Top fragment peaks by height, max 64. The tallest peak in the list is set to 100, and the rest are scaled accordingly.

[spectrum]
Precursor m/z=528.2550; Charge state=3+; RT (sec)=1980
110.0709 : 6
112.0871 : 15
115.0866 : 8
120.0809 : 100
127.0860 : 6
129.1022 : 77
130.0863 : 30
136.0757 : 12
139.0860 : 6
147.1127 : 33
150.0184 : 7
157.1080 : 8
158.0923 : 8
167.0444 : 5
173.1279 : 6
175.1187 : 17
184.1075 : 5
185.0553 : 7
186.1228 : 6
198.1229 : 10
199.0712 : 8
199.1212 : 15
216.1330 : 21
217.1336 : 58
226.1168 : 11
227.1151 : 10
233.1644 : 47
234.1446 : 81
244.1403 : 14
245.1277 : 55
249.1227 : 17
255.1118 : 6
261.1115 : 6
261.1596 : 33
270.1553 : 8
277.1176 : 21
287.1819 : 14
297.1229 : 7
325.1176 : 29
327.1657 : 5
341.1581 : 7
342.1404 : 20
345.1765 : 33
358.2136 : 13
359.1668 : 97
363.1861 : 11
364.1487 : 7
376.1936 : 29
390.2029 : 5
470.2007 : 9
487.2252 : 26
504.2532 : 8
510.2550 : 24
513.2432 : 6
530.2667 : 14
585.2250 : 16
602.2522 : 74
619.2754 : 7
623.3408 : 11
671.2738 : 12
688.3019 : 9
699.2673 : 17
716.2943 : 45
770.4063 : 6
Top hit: RSDQDNPFIFESK 99%
Mass error: +0.5 ppm
Matched intensity: 78%
Backbone bonds with an ion: 11 of 12
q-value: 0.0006
Residues the ladder does not order: R1-S2
Assignments: Imm-R-NH3 (112.0871), Imm-F (120.0809), y1-H2O (129.1022), y1-NH3 (130.0863), y1 (147.1127), y2-H2O (216.1330), PF-CO internal (217.1336), b2-NH3 (227.1151), FI-CO internal (233.1644), y2 (234.1446), b2 (244.1403), PF internal (245.1277), FE-CO internal (249.1227), FI internal (261.1596), FE internal (277.1176), b3-H2O (341.1581), b3-NH3 (342.1404), y3-H2O (345.1765), PFI internal (358.2136), b3 (359.1668), y3 (363.1861), FES internal (364.1487), IFE internal (390.2029), b4-NH3 (470.2007), b4 (487.2252), y4 (510.2550), b5-NH3 (585.2250), b5 (602.2522), y5 (623.3408), a6 (688.3019), b6-NH3 (699.2673), b6 (716.2943), y6 (770.4063)

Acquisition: The enzyme used for digestion was trypsin. Fragmentation used: HCD.